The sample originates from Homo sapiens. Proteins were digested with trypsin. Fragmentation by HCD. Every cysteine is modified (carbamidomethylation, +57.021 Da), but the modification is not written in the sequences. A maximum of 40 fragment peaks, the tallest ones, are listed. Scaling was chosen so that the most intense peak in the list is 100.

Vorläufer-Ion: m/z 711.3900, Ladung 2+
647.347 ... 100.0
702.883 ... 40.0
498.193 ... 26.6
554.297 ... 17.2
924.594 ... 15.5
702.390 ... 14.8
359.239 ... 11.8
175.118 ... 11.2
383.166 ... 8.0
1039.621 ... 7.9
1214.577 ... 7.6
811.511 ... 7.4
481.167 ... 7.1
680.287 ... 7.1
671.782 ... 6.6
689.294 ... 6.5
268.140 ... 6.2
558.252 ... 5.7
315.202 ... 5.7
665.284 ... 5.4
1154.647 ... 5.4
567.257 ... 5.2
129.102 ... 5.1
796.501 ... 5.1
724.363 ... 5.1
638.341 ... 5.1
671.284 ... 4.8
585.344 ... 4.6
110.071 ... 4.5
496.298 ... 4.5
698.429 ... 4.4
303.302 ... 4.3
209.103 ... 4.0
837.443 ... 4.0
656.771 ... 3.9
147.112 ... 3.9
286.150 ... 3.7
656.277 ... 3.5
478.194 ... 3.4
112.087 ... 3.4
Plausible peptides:
  [Gln->pyro-Glu]-QRDDILINRPAK: 0.90
Bonds covered: 8 of 11
From protein: U3 small nucleolar RNA-associated protein 15 homolog (UTP15, Q8TED0)
Protein positions: 347-358
Organism: Homo sapiens
Precursor neutral mass: 1420.765 Da
Order taken from the database: Q1-R2, N8-R9, P10-A11
Explained peaks: 147.112 (y(1)), 315.202 (y(3)), 585.344 (y(5)), 698.429 (y(6)), 811.511 (y(7)), 924.594 (y(8)), 1039.621 (y(9)), 1154.647 (y(10)), 268.140 (b(2)), 383.166 (b(3)), 498.193 (b(4)), 724.363 (b(6)), 837.443 (b(7)), 554.297 (b(9)++), 638.341 (b(11)++), 129.102 (y(1)-H2O), 481.167 (b(4)-NH3), 702.390 (p-H2O++), 702.883 (p-NH3++), 112.087 (imm R-NH3)